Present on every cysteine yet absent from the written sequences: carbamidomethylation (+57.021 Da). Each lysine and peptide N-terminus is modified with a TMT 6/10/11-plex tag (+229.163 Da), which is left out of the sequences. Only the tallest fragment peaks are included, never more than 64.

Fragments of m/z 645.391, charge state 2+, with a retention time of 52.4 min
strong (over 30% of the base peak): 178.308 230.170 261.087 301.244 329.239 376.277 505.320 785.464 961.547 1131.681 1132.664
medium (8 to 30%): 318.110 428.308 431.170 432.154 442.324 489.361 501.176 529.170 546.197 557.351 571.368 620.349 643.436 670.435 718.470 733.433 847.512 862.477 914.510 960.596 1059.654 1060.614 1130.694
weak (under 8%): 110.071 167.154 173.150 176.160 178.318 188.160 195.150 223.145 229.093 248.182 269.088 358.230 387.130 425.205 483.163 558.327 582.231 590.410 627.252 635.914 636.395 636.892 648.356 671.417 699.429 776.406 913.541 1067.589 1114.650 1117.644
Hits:
  VVELDEK (confidence 99%)
Mods: only the fixed ones
Calculated monoisotopic mass: 1288.7644 Da
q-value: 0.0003
Observed mass: 1288.767 Da
Order not fixed by the main ion series: none
Interpreted peaks:
230.170: whole tag
329.239: b1
505.320: y2
376.277: y1
785.464: b5
961.547: y6
301.244: a1
557.351: b3
862.477: y5
733.433: y4
428.308: b2
620.349: y3
670.435: b4
914.510: b6
Likely also present: VIEQTLK (2+), giving b2 442.324, y2 489.361, b3 571.368, y3 590.410, b4 699.429, y4 718.470, y5 847.512, y6 960.596

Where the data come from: Species sampled: Arabidopsis thaliana. Sample conditions: strain: Col-4; material: seedlings; genotype: wild type; medium: half-strength Murashige and Skoog, 1% sucrose, agar; fraction: 5. The enzyme used for digestion was trypsin. Acquisition: HCD on Orbitrap Fusion Lumos.